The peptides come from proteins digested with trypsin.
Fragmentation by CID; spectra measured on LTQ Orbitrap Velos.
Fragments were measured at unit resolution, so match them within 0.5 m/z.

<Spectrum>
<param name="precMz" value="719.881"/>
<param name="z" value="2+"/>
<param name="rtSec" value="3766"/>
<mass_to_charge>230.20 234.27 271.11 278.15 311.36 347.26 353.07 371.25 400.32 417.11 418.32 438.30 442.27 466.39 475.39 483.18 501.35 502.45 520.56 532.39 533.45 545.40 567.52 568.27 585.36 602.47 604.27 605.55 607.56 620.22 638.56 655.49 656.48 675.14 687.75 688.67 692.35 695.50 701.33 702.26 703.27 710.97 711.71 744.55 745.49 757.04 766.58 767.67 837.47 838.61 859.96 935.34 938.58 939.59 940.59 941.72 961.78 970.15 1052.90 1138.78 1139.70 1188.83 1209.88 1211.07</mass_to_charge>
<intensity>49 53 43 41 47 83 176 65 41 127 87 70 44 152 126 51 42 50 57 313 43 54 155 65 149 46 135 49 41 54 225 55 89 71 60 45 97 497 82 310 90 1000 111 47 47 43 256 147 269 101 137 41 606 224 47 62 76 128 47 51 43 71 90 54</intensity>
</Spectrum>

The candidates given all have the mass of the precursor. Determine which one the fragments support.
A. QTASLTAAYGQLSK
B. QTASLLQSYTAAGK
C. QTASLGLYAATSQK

A: QTASLTAAYGQLSK. The number of matched b and y ions is 16 for A, 7 for B and 7 for C.

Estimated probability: 99%
Annotated peaks:
230.20 → b2
234.27 → y2
347.26 → y3
371.25 → b4-NH3
475.39 → y4
501.35 → b5
532.39 → y5
533.45 → y5 13C
585.36 → b6-NH3
602.47 → b6
605.55 → y12 2+
655.49 → b7-H2O
695.50 → y6
710.97 → p-H2O 2+
744.55 → b8
766.58 → y7
767.67 → y7 13C
837.47 → y8
838.61 → y8 13C
938.58 → y9
939.59 → y9 13C
1138.78 → y11
1139.70 → y11 13C
1188.83 → b12-NH3
1209.88 → y12
1211.07 → y12 13C